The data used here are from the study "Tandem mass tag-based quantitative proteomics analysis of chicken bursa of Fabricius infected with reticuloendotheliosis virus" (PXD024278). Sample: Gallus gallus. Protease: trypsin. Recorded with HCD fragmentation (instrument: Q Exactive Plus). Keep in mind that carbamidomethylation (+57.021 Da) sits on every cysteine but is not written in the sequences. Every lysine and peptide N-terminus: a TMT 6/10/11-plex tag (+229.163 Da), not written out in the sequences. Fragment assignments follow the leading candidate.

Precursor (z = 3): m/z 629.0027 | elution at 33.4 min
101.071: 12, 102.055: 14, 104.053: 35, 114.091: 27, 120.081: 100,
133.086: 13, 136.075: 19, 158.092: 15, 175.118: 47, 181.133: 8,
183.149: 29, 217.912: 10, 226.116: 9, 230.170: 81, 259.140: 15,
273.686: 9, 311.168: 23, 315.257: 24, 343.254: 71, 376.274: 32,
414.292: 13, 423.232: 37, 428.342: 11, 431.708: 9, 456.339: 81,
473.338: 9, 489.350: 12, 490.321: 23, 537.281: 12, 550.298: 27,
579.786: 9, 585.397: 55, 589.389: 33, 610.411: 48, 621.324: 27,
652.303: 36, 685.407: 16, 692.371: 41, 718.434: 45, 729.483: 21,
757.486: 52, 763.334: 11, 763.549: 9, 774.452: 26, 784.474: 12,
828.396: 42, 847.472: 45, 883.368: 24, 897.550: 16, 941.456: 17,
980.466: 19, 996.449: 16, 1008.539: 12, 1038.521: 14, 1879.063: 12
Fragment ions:
* 175.118 = y1 +R
* 550.298 = y4 +EFV
* 1038.521 = y8
* 343.254 = b1 +I
* 490.321 = b2 +F
* 589.389 = b3 +V
* 718.434 = b4 +E
* 847.472 = b5 +E
* 158.092 = y1-17
* 315.257 = a1
* 102.055 = Imm-E
* 120.081 = Imm-F
* 136.075 = Imm-Y
* 230.170 = cleaved tag
Candidate peptides:
1. IFVEEPIYDEFVR	0.99
Molecular formula: C87[13C]4H134N17[15N]O25
Calculated monoisotopic mass: 1883.9872 Da
Share of listed intensity explained: 38%
Bonds covered: 7 of 12
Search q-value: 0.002
From protein: Aldehyde dehydrogenase 1A1 (ALDH1A1, P27463)
Position in protein: 317-329
Species: Gallus gallus
Measured neutral mass: 1883.986 Da
Stretches of unproven order: P6-D9, E10-V12